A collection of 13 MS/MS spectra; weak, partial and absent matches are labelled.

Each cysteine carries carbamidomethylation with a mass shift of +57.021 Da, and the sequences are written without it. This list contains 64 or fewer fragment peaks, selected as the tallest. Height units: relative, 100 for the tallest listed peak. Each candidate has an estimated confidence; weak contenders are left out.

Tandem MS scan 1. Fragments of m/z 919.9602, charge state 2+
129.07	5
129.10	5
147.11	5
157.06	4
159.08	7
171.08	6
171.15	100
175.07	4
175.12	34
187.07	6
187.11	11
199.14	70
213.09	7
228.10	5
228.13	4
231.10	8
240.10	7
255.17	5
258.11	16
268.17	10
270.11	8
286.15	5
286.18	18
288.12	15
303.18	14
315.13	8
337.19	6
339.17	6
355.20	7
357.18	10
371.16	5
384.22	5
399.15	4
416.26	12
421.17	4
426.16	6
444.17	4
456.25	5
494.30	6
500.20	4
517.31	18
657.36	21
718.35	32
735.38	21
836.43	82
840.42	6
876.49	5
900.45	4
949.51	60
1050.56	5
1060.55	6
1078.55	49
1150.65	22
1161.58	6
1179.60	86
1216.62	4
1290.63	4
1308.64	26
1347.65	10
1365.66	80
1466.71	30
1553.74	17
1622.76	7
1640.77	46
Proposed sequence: VVSSTGETEITW[+31.9898]TLQR
Assignment confidence: 90%
Intensity explained: 83%
Bond coverage: 14 of 15
Organism: Spodoptera frugiperda
Labelled peaks:
175.12,y1+
303.18,y2+
416.26,y3+
517.31,y4+
735.38,y5+
836.43,y6+
949.51,y7+
1078.55,y8+
1179.60,y9+
1308.64,y10+
1365.66,y11+
1466.71,y12+
1553.74,y13+
1640.77,y14+
199.14,b2+
286.18,b3+
286.15,y2-NH3+
718.35,y5-NH3+
1060.55,y8-H2O+
1290.63,y10-H2O+
1347.65,y11-H2O+
1622.76,y14-H2O+
268.17,b3-H2O+
355.20,b4-H2O+
456.25,b5-H2O+
171.15,a2+
157.06,SS-H2O internal
159.08,TG internal
175.07,SS internal
187.07,GE internal
187.11,VS internal
213.09,ET-H2O internal
231.10,ET internal
270.11,TGE-H2O internal
288.12,TGE internal
421.17,TW[+31.9898]T internal

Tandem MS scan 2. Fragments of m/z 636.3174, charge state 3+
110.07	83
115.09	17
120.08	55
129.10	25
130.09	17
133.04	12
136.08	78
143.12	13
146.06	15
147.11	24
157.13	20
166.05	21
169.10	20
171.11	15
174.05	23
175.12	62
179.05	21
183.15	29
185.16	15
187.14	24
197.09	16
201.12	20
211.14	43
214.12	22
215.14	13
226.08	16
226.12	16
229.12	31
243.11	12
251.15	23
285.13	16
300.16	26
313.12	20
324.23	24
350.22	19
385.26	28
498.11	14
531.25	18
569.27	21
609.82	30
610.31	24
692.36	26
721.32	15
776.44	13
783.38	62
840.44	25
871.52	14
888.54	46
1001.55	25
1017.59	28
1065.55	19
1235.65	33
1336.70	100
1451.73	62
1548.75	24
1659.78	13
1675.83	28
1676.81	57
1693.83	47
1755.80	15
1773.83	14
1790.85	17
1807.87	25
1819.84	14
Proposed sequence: VNQNDTW[+31.9898]ESFLRPLR
Assignment confidence: 90%
Intensity explained: 48%
Bond coverage: 10 of 14
Labelled peaks:
175.12,y1+
385.26,y3+
888.54,y7+
1017.59,y8+
1235.65,y9+
1336.70,y10+
1451.73,y11+
783.38,y12++
1693.83,y13+
1807.87,y14+
214.12,b2+
871.52,y7-NH3+
609.82,y9-NH3++
1548.75,y12-NH3+
1675.83,y13-H2O+
1676.81,y13-NH3+
1790.85,y14-NH3+
197.09,b2-NH3+
183.15,PL-CO internal
211.14,PL internal
243.11,NQ internal
120.08,immonium F

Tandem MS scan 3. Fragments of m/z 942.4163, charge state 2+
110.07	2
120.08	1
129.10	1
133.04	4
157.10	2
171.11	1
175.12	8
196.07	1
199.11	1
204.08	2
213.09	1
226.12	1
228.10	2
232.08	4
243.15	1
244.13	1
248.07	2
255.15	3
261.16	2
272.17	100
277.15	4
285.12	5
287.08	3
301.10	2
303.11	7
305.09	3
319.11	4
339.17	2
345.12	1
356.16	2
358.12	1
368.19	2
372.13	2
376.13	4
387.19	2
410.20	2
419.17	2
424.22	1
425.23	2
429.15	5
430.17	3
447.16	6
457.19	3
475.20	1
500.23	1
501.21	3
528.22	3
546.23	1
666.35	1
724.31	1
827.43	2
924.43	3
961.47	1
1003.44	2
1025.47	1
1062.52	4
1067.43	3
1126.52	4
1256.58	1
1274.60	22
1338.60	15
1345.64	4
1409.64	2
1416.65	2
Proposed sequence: VGSCAAPDTTSLM[+15.9949]W[+3.9949]DPR
Assignment confidence: 85%
Intensity explained: 76%
Bond coverage: 10 of 16
Labelled peaks:
175.12,y1+
272.17,y2+
724.31,y5+
924.43,y7+
1025.47,y8+
1126.52,y9+
1338.60,y11+
1409.64,y12+
157.10,b2+
244.13,b3+
475.20,b5+
546.23,b6+
255.15,y2-NH3+
961.47,y8-CH4SO+
1062.52,y9-CH4SO+
1274.60,y11-CH4SO+
1345.64,y12-CH4SO+
226.12,b3-H2O+
457.19,b5-H2O+
528.22,b6-H2O+
129.10,a2+
204.08,CA-CO internal
213.09,PD internal
232.08,CA internal
248.07,SC internal
287.08,GSC-H2O internal
301.10,SCA-H2O internal
303.11,CAA internal
305.09,GSC internal
319.11,SCA internal
376.13,GSCA internal
133.04,immonium C(cam)

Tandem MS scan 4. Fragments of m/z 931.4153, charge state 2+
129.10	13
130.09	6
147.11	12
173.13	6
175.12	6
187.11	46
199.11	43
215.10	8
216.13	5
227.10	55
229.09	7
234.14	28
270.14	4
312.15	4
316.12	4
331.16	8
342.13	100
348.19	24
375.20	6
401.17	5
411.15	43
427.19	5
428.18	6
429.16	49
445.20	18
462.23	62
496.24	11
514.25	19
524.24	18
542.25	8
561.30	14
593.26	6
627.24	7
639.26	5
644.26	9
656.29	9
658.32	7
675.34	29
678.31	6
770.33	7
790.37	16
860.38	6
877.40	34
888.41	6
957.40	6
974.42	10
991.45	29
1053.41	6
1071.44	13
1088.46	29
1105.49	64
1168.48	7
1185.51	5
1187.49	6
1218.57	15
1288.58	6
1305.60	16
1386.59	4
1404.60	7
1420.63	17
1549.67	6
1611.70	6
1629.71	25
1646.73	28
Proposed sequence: DVPEDSINNSDNVNNSK isolated at M+1
Assignment confidence: 99%
Intensity explained: 79%
Bond coverage: 15 of 16
Organism: Spodoptera frugiperda
Labelled peaks:
147.11,y1+
234.14,y2+
348.19,y3+
462.23,y4+
561.30,y5+
675.34,y6+
790.37,y7+
877.40,y8+
991.45,y9+
1105.49,y10+
1218.57,y11+
1305.60,y12+
1420.63,y13+
1549.67,y14+
1646.73,y15+
215.10,b2+
312.15,b3+
129.10,y1-H2O+
130.09,y1-NH3+
216.13,y2-H2O+
331.16,y3-NH3+
445.20,y4-NH3+
658.32,y6-NH3+
860.38,y8-NH3+
974.42,y9-NH3+
1088.46,y10-NH3+
1288.58,y12-NH3+
1629.71,y15-NH3+
1168.48,b11-H2O+
187.11,a2+
199.11,PE-CO internal
227.10,PE internal
229.09,NN internal
342.13,PED internal
429.16,PEDS internal
542.25,PEDSI internal
656.29,PEDSIN internal

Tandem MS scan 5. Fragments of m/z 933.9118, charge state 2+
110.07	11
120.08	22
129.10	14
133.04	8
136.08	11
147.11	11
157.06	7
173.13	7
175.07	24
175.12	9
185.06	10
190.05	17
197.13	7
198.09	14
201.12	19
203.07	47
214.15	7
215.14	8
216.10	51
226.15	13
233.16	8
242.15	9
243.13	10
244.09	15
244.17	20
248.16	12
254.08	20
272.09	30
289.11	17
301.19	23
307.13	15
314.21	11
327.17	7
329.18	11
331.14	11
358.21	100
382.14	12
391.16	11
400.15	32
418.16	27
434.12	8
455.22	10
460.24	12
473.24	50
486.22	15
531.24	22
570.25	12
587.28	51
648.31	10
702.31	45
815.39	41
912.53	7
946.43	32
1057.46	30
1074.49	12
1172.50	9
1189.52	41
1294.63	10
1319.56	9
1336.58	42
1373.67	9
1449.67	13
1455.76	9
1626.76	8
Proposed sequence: DSSQLFDQMLDNN[+0.9840]GGPK
Assignment confidence: 98%
Intensity explained: 73%
Bond coverage: 14 of 16
Labelled peaks:
147.11,y1+
244.17,y2+
301.19,y3+
358.21,y4+
473.24,y5+
587.28,y6+
702.31,y7+
815.39,y8+
946.43,y9+
1074.49,y10+
1189.52,y11+
1336.58,y12+
1449.67,y13+
203.07,b2+
418.16,b4+
531.24,b5+
129.10,y1-H2O+
226.15,y2-H2O+
570.25,y6-NH3+
1057.46,y10-NH3+
1319.56,y12-NH3+
185.06,b2-H2O+
272.09,b3-H2O+
400.15,b4-H2O+
175.07,a2+
198.09,SQ-H2O internal
214.15,QL-CO internal
216.10,SQ internal
242.15,QL internal
244.09,DQ internal
329.18,SQL internal
391.16,FDQ internal
120.08,immonium F

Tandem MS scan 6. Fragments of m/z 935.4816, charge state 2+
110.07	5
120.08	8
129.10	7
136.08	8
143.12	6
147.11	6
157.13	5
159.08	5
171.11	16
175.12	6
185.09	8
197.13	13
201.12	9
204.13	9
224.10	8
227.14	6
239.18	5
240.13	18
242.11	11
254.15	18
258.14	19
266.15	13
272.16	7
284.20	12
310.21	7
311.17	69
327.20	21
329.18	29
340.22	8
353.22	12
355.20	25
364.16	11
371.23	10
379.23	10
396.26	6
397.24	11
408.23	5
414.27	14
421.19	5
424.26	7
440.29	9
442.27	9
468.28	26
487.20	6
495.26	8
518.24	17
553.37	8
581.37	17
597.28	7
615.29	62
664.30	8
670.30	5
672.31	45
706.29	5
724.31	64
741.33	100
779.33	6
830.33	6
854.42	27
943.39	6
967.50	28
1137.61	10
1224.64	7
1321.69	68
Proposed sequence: no confident match

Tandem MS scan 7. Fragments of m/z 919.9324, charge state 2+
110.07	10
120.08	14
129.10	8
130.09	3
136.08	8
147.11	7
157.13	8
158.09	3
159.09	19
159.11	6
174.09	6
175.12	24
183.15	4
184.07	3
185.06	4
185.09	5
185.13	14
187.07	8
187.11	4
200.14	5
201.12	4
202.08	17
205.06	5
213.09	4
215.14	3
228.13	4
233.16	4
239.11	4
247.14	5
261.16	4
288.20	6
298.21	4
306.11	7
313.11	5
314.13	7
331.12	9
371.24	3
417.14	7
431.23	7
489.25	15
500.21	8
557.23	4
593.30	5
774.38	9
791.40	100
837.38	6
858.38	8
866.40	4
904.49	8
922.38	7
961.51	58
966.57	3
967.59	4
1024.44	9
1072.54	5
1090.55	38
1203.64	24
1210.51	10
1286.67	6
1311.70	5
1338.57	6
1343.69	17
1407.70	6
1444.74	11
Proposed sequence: NSETGM[+15.9949]LEGLPTSW[+31.9898]LR
Assignment confidence: 90%
Intensity explained: 65%
Bond coverage: 11 of 15
Organism: Spodoptera frugiperda
Labelled peaks:
175.12,y1+
288.20,y2+
593.30,y4+
791.40,y6+
904.49,y7+
961.51,y8+
1090.55,y9+
1203.64,y10+
1407.70,y12+
202.08,b2+
331.12,b3+
158.09,y1-NH3+
489.25,y3-NH3+
774.38,y6-NH3+
1072.54,y9-H2O+
1286.67,y11-CH4SO+
1343.69,y12-CH4SO+
1444.74,y13-CH4SO+
184.07,b2-H2O+
185.06,b2-NH3+
313.11,b3-H2O+
174.09,a2+
187.07,EG internal
205.06,GM[+15.9949] internal
306.11,SW[+31.9898] internal
159.09,immonium W

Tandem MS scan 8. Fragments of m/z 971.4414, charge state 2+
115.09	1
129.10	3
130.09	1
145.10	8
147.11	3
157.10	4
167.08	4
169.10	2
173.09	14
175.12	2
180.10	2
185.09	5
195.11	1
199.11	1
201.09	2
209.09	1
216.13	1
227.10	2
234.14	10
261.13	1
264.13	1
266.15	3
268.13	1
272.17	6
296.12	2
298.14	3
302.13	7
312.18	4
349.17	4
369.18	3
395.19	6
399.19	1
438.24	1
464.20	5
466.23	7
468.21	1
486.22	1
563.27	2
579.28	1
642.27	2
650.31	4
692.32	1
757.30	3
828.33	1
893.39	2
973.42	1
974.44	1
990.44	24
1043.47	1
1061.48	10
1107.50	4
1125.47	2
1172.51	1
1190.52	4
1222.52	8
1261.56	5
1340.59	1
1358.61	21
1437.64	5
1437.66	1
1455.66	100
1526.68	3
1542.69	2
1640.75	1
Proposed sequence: TAEPSPPAEAPENSVDDSK isolated at M+1
Assignment confidence: 99%
Intensity explained: 86%
Bond coverage: 16 of 18
Labelled peaks:
147.11,y1+
234.14,y2+
349.17,y3+
464.20,y4+
563.27,y5+
650.31,y6+
893.39,y8+
990.44,y9+
1061.48,y10+
1190.52,y11+
1261.56,y12+
1358.61,y13+
1455.66,y14+
1542.69,y15+
173.09,b2+
302.13,b3+
399.19,b4+
486.22,b5+
129.10,y1-H2O+
130.09,y1-NH3+
216.13,y2-H2O+
973.42,y9-NH3+
1043.47,y10-H2O+
1172.51,y11-H2O+
1340.59,y13-H2O+
1437.64,y14-H2O+
468.21,b5-H2O+
145.10,a2+
157.10,PS-CO internal
167.08,PS-H2O internal
169.10,PA internal
185.09,PS internal
195.11,PP internal
199.11,EP-CO internal
201.09,AE internal
209.09,EP-H2O internal
227.10,EP internal
266.15,PPA internal
298.14,AEP internal
369.18,PAEA internal
395.19,PPAE internal
466.23,PPAEA internal
579.28,PSPPAE internal
642.27,PENSVD internal

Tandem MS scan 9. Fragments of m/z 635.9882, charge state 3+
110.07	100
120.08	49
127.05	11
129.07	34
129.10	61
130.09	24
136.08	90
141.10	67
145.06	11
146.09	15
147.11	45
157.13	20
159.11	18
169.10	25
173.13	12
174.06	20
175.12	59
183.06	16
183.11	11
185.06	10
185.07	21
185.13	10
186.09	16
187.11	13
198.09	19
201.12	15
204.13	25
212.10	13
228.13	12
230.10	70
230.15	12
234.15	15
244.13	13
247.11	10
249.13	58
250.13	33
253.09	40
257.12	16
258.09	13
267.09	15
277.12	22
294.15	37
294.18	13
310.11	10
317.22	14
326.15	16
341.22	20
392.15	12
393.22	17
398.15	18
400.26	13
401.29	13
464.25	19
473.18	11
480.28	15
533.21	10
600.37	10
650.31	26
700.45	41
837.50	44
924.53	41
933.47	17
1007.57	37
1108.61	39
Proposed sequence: AGQSVGAYTM[+15.9949]SHGIELIR
Assignment confidence: 90%
Intensity explained: 31%
Bond coverage: 6 of 17
Labelled peaks:
175.12,y1+
401.29,y3+
837.50,y7+
924.53,y8+
129.07,b2+
257.12,b3+
1007.57,y9-CH4SO+
1108.61,y10-CH4SO+
326.15,b4-H2O+
228.13,VGA internal
244.13,SVG internal
110.07,immonium H
136.08,immonium Y

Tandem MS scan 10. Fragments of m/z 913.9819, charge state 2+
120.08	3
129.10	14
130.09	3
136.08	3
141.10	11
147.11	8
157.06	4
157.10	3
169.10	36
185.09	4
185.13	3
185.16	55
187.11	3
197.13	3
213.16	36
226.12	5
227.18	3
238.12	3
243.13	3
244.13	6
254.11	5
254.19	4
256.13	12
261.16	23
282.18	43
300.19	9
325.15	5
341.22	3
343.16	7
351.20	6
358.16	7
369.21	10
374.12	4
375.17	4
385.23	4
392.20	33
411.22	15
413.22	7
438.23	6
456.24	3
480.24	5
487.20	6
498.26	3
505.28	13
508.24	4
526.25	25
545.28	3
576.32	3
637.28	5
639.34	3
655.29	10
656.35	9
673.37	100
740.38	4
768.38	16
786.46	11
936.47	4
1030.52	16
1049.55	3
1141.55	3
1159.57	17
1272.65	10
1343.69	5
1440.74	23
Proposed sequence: LVSSPALEDEIPAIMNK
Assignment confidence: 99%
Intensity explained: 82%
Bond coverage: 14 of 16
Labelled peaks:
147.11,y1+
261.16,y2+
392.20,y3+
505.28,y4+
576.32,y5+
673.37,y6+
786.46,y7+
1030.52,y9+
1159.57,y10+
1272.65,y11+
1343.69,y12+
1440.74,y13+
213.16,b2+
300.19,b3+
129.10,y1-H2O+
130.09,y1-NH3+
244.13,y2-NH3+
375.17,y3-NH3+
1141.55,y10-H2O+
282.18,b3-H2O+
369.21,b4-H2O+
185.16,a2+
141.10,PA-CO internal
157.10,SP-CO internal
169.10,PA internal
185.09,SP internal
185.13,AL internal
187.11,VS internal
238.12,SPA-H2O internal
256.13,SPA internal
343.16,SSPA internal
358.16,LED internal
374.12,EDE internal
411.22,PALE internal
413.22,PAIM internal
487.20,LEDE internal
526.25,PALED internal

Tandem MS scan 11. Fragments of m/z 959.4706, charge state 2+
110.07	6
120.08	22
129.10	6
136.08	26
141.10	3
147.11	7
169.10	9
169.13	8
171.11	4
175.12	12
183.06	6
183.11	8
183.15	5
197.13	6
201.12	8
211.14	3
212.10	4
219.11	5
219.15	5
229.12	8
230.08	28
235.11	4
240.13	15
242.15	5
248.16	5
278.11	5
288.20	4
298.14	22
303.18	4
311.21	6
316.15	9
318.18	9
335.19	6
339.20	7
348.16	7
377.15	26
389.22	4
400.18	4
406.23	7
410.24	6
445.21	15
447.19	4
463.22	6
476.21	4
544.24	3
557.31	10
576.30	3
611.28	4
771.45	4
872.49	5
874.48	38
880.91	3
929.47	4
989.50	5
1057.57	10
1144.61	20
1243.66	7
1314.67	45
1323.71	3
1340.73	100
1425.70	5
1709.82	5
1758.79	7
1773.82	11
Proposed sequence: DNFVQPEVDPAAEFLAR
Assignment confidence: 90%
Intensity explained: 30%
Bond coverage: 7 of 16
Labelled peaks:
175.12,y1+
874.48,y8+
989.50,y9+
1314.67,y12+
230.08,b2+
377.15,b3+
476.21,b4+
1425.70,y13-NH3+
240.13,PAA internal
120.08,immonium F

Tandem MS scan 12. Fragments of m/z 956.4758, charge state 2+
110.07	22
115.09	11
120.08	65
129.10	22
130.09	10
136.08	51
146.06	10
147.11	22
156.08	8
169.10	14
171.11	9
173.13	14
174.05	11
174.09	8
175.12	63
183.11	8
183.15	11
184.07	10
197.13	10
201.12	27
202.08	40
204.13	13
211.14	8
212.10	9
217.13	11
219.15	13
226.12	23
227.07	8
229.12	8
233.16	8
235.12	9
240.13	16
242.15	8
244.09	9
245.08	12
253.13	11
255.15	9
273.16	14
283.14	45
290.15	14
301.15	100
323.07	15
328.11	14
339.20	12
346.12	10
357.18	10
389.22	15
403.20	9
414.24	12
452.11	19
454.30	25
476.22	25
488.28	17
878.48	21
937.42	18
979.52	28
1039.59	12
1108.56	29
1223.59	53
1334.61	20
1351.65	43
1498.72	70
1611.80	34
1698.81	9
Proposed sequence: NSVLFQDETSLW[+3.9949]VVDR
Assignment confidence: 85%
Intensity explained: 59%
Bond coverage: 12 of 15
Labelled peaks:
175.12,y1+
290.15,y2+
389.22,y3+
488.28,y4+
878.48,y7+
979.52,y8+
1108.56,y9+
1223.59,y10+
1351.65,y11+
1498.72,y12+
1611.80,y13+
202.08,b2+
301.15,b3+
414.24,b4+
1334.61,y11-NH3+
184.07,b2-H2O+
283.14,b3-H2O+
174.09,a2+
273.16,a3+
173.13,SL-CO internal
183.11,SL-H2O internal
201.12,SL internal
227.07,DE-H2O internal
244.09,QD internal
245.08,DE internal
120.08,immonium F

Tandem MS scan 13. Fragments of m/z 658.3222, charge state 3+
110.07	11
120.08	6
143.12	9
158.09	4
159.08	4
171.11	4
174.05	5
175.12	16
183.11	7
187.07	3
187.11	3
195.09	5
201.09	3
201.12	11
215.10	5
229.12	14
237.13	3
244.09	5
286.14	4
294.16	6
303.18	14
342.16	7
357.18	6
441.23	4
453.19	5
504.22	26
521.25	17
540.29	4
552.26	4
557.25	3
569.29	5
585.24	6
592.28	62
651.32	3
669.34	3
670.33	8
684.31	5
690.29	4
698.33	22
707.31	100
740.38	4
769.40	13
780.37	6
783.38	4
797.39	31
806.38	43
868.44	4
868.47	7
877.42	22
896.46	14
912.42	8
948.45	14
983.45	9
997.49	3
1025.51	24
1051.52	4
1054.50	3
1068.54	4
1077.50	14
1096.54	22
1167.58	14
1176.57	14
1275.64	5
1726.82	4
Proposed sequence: LDQFGHVVEAAVDAW[+31.9898]GAR
Assignment confidence: 90%
Intensity explained: 87%
Bond coverage: 13 of 17
Labelled peaks:
175.12,y1+
303.18,y3+
521.25,y4+
592.28,y5+
707.31,y6+
806.38,y7+
877.42,y8+
948.45,y9+
1077.50,y10+
1176.57,y11+
1275.64,y12+
229.12,b2+
357.18,b3+
698.33,b6+
797.39,b7+
896.46,b8+
1025.51,b9+
1096.54,b10+
1167.58,b11+
158.09,y1-NH3+
504.22,y4-NH3+
690.29,y6-NH3+
1726.82,y16-H2O+
780.37,b7-NH3+
201.12,a2+
670.33,a6+
769.40,a7+
868.47,a8+
143.12,AV-CO internal
159.08,DA-CO internal
171.11,AV internal
187.07,DA internal
187.11,VD-CO internal
195.09,GH internal
201.09,EA internal
215.10,VD internal
237.13,HV internal
244.09,DQ internal
294.16,GHV internal
342.16,FGH internal
441.23,FGHV internal
110.07,immonium H
120.08,immonium F

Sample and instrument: The study's record names Spodoptera frugiperda and Trichoplusia ni. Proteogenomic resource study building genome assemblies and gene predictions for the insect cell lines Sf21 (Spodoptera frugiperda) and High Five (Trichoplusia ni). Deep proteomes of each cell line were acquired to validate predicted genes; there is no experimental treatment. Enzymatic digestion was performed using trypsin. Processing: isotope clusters collapsed and converted to charge 1; other peaks left as measured.